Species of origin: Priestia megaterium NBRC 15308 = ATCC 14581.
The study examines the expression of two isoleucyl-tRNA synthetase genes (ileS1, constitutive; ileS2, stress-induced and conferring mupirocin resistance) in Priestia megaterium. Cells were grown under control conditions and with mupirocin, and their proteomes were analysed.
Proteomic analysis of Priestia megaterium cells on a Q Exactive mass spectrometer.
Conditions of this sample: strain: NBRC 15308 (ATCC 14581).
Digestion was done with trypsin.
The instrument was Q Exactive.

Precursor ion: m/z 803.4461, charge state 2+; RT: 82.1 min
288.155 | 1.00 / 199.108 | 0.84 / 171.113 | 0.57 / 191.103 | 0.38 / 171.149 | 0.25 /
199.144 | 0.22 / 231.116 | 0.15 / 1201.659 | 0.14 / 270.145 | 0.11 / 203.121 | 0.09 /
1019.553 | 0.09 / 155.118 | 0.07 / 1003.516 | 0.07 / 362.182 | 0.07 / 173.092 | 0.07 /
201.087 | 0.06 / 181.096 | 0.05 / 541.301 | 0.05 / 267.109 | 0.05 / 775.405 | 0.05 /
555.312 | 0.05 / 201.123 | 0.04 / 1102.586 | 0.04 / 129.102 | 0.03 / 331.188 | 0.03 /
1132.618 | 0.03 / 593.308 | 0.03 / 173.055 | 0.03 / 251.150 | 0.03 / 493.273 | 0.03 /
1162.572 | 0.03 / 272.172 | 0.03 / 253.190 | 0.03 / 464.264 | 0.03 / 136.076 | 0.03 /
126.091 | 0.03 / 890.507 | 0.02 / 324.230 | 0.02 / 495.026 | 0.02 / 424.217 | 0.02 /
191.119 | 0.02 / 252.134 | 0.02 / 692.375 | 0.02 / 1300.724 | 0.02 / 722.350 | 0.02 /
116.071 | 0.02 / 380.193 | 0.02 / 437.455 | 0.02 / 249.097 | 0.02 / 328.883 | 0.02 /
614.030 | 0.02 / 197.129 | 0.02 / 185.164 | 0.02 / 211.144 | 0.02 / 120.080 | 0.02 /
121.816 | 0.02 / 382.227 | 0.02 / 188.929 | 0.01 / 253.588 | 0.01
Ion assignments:
y2	191.103
y3	288.155
b2	199.144
b6	541.301
b9	890.507
b10	1019.553
y2-H2O	173.092
y3-H2O	270.145
b12-H2O	1201.659
b13-H2O	1300.724
a2	171.149
internal PT-CO	171.113
internal PT-H2O	181.096
internal VP	197.129
internal PT	199.108
internal LS	201.123
internal HE-H2O	249.097
internal LH	251.150
internal HE	267.109
internal LHE-H2O	362.182
internal LHE	380.193
internal LHEL	493.273
Top candidate: VVVEGGVLHELSVPTA (high)
Modifications: none | Molecular formula: C72H120N18O23 | Calculated mass: 1604.8774 Da | Mass error: +0.2 ppm | Intensity explained: 77% | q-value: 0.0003 | Source protein: Imidazolonepropionase (hutI, A0A0B6AFB6) | Order not shown by the fragments: V3-G6, V7-H9, L11-V13, T15-A16